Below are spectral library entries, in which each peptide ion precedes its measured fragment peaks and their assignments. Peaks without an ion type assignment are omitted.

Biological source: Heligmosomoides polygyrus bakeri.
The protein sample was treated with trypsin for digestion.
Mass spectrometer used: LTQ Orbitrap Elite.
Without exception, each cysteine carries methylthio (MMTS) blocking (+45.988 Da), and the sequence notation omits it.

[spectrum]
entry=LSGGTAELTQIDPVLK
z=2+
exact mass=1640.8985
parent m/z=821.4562
Ion m/z	RelativeIntensity %	Ion
147.112	14	y1
240.133	9	b3-H2O
260.197	25	y2
303.130	12	internal-SGGT
315.166	8	b4
456.318	100	y4
459.254	6	a6
469.239	15	b6-H2O
487.255	9	b6
571.343	36	y5
588.300	6	a7
598.284	19	b7-H2O
616.294	21	b7
684.434	21	y6
711.372	10	b8-H2O
729.378	9	b8
755.909	8	y15-H2O 2+
795.467	6	y7-NH3
812.490	31	y7
913.536	79	y8
958.483	6	b10
1026.620	54	y9
1155.662	46	y10
1186.595	7	b12
1226.700	37	y11
1327.747	10	y12
1441.790	12	y14
ID confidence: 99%

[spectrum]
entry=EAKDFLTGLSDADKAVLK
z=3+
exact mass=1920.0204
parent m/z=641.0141
Ion m/z	RelativeIntensity %	Ion
129.101	25	y1-H2O
130.084	6	y1-NH3
147.112	15	y1
173.094	5	a2
260.196	10	y2
372.732	8	y7 2+
394.204	4	b7-H2O 2+
422.714	6	b8-H2O 2+
426.199	7	b4-H2O
473.765	23	y9 2+
530.308	6	y10 2+
558.822	14	y11 2+
574.325	13	y16 3+
591.277	4	b5
598.002	10	y17 3+
609.341	15	y12 2+
635.011	100	precursor-H2O 3+
665.884	7	y13 2+
673.421	7	y6
686.345	8	b6-H2O
704.363	5	b6
739.419	6	y14 2+
744.464	9	y7
772.881	4	b15-H2O 2+
781.892	5	b15 2+
796.932	14	y15 2+
844.421	13	b8-H2O
859.490	16	y8
860.978	7	y16 2+
862.429	14	b8
946.521	36	y9
1116.627	8	y11
1217.674	5	y12
ID confidence: 99%

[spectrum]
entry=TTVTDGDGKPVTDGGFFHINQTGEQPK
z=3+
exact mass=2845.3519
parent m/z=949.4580
Ion m/z	RelativeIntensity %	Ion
110.071	7	imm H
175.108	10	a2
185.093	13	b2-H2O
203.103	23	b2
244.166	44	y2
284.161	28	b3-H2O
302.172	7	b3
403.220	9	b4
518.248	7	b5
576.297	21	y10 2+
649.831	11	y11 2+
690.297	8	b7
780.387	29	y14 2+
849.071	44	y24 3+
875.414	12	b9
882.094	53	y25 3+
888.425	10	y16 2+
901.440	27	y8
915.778	17	y26 3+
916.925	30	b18 2+
943.457	72	precursor-H2O 3+
973.471	13	b19 2+
977.477	7	y18-H2O 2+
986.484	100	y18 2+
1014.525	17	y9
1079.042	25	y20 2+
1136.552	9	y21 2+
1151.580	11	y10
1165.066	27	y22 2+
1222.580	22	y23 2+
1238.080	12	b24 2+
1273.105	39	y24 2+
1287.607	7	b13
1302.108	23	b25 2+
1322.639	13	y25 2+
ID confidence: 99%

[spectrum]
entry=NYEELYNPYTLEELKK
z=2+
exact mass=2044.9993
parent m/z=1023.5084
Ion m/z	RelativeIntensity %	Ion
129.101	11	y1-H2O
136.075	12	imm Y
250.119	35	a2
259.093	10	internal-EE
275.208	7	y2
278.114	42	b2
293.114	6	internal-YE
372.177	12	internal-EEL
407.156	33	b3
422.155	7	internal-YEE
519.176	8	b4-NH3
536.200	56	b4
646.379	9	y5
649.284	29	b5
733.343	6	internal-PYTLEE
812.346	13	b6
860.510	10	y7
884.956	8	y14 2+
1120.626	100	y9
1234.668	69	y10
1397.731	60	y11
1510.817	22	y12
1639.858	12	y13
ID confidence: 99%